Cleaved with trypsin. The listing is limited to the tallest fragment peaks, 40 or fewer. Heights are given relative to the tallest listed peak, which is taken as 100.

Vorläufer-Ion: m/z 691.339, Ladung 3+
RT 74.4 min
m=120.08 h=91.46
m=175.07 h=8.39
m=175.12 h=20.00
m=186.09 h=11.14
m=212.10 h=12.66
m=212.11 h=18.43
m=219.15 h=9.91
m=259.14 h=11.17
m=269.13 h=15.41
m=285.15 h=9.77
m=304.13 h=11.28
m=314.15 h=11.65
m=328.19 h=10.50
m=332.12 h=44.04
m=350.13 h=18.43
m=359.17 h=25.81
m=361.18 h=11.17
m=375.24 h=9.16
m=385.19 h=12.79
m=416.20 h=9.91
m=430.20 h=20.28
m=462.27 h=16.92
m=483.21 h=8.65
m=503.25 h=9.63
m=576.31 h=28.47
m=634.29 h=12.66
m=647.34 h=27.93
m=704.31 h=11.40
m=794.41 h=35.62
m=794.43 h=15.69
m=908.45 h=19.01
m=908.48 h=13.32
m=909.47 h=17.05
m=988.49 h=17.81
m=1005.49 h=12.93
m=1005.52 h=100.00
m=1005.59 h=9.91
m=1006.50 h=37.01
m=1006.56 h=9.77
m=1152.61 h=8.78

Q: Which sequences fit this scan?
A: DSFVNAANTFPNFANSVTR [very high, 99%]

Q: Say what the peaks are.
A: y1 175.12; y3 375.24; y4 462.27; y5 576.31; y6 647.34; y7 794.41; y8 908.45; y9 1005.52; y9++ 503.25; b3 350.13; b6 634.29; y2-NH3 259.14; y9-NH3 988.49; b3-H2O 332.12; a2 175.07; int(NA) 186.09; int(FPN) 359.17

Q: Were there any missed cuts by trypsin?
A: No missed cleavages.

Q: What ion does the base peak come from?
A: The ion y9 gives the peak at m/z 1005.52; it corresponds to the last 9 residues (PNFANSVTR), charge 1+.

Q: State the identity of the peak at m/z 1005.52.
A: The ion observed at m/z 1005.52 is y9. It represents the last 9 residues (PNFANSVTR), charge 1+.

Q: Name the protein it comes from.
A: Endochitinase At2g43590 (At2g43590, O24658), residues 97 to 115.